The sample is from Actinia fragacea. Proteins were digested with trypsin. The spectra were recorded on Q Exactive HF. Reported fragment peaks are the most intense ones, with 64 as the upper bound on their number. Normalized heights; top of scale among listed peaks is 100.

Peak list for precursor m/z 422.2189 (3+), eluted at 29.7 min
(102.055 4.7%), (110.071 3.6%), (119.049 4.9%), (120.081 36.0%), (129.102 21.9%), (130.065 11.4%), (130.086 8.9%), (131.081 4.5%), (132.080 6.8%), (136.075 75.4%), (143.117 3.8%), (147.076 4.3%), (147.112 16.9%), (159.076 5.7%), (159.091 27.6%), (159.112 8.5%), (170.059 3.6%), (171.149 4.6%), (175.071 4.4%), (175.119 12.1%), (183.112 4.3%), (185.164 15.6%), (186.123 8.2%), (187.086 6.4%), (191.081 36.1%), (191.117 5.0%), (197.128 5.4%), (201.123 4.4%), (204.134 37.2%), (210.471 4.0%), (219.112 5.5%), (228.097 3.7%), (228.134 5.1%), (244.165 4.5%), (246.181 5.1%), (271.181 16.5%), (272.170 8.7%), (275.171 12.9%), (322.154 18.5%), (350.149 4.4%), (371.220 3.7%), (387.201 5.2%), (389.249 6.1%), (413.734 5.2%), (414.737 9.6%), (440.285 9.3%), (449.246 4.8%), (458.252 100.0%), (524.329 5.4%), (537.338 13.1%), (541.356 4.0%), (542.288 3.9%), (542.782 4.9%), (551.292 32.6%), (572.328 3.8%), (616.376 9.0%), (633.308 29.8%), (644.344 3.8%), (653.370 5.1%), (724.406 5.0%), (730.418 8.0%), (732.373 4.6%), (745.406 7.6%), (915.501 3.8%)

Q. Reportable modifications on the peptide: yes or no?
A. No reportable modification.

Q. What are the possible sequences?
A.
* YWSSAEIRPR | 0.99

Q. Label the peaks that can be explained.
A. 175.119 [y1]; 272.170 [y2]; 541.356 [y4]; 271.181 [y4^2]; 371.220 [y6^2]; 414.737 [y7^2]; 915.501 [y8]; 458.252 [y8^2]; 551.292 [y9^2]; 350.149 [b2]; 524.329 [y4-NH3]; 653.370 [y5-NH3]; 724.406 [y6-NH3]; 449.246 [y8-H2O^2]; 542.288 [y9-H2O^2]; 542.782 [y9-NH3^2]; 322.154 [a2]; 131.081 [internal SA-CO]; 147.076 [internal SS-CO]; 159.076 [internal SA]; 175.071 [internal SS]; 102.055 [immonium E]; 136.075 [immonium Y]; 159.091 [immonium W]

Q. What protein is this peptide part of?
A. Catenin alpha-2-like (LOC116299831, A0A6P8IB19, Actinia tenebrosa), residues 806 to 815.

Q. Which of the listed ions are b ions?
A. b2.